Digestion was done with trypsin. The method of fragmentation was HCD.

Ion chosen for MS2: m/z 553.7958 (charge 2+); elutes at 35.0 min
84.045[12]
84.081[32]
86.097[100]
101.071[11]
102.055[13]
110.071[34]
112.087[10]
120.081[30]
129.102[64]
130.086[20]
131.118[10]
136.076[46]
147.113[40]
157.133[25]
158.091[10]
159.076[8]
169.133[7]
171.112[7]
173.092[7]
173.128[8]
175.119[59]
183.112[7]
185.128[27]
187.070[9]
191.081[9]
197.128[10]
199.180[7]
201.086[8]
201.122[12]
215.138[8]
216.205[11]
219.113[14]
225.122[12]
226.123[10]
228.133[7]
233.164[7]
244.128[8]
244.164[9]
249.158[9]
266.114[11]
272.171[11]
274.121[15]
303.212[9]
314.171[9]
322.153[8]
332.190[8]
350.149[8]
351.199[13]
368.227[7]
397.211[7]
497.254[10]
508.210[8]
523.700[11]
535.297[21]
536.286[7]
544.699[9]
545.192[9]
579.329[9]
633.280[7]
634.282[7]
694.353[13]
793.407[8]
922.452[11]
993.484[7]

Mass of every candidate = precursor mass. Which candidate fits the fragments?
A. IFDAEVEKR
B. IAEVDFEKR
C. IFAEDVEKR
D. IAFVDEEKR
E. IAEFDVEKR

The answer is B. Matches (b and y ions) = 4 for A, 11 for B, 4 for C, 6 for D and 9 for E.

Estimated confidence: 99%
Fragment assignments: 175.119 -> y1 | 303.212 -> y2 | 579.329 -> y4 | 694.353 -> y5 | 793.407 -> y6 | 397.211 -> y6 2+ | 922.452 -> y7 | 993.484 -> y8 | 497.254 -> y8 2+ | 185.128 -> b2 | 314.171 -> b3 | 158.091 -> y1-NH3 | 157.133 -> a2 | 84.045 -> Imm-E-H2O | 84.081 -> Imm-K-NH3 | 86.097 -> Imm-L/I | 102.055 -> Imm-E | 112.087 -> Imm-R-NH3 | 120.081 -> Imm-F